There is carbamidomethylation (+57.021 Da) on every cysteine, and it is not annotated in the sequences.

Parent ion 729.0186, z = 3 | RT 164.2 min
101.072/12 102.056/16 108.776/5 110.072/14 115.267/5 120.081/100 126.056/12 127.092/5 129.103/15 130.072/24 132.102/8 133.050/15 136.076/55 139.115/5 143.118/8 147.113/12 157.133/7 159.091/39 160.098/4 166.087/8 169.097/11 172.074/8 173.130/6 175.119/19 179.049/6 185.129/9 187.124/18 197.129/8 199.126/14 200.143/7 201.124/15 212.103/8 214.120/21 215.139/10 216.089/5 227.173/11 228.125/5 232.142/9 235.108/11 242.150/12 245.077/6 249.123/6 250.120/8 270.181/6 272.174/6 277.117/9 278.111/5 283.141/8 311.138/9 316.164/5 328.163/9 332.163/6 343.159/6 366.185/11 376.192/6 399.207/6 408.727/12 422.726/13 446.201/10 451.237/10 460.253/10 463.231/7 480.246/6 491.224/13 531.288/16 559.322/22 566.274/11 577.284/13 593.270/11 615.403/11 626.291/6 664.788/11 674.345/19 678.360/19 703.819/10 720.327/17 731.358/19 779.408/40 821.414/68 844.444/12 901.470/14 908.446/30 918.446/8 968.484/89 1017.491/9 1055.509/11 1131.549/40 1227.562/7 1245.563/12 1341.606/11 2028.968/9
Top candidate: GHRPEPGLGGGDFETFENLR
Reliability: almost certain
Mods: none; Mass error: -0.4 ppm; Bond coverage: 12 of 19; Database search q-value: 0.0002; Organism: Homo sapiens; Termini: one end was not made by the enzyme; Order not fixed by the main ion series: G1-E5, G11-D12, E17-L19
What each peak is: {"imm E": 102.056, "imm H": 110.072, "imm F": 120.081, "int(GGG)": 172.074, "y1": 175.119, "b7++": 366.185, "b8++": 422.726, "b9++": 451.237, "y4": 531.288, "b5": 577.284, "b6": 674.345, "y5": 678.360, "b14++": 703.819, "b7": 731.358, "y6": 779.408, "b8": 844.444, "b9": 901.470, "y7": 908.446, "y8": 1055.509, "y10": 1227.562, "y12": 1341.606}

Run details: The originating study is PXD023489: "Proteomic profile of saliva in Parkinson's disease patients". Sampled organism(s): Homo sapiens. Conditions of this sample: material: saliva. Protease for the digest: trypsin. The experiment used Q Exactive as its mass spectrometer.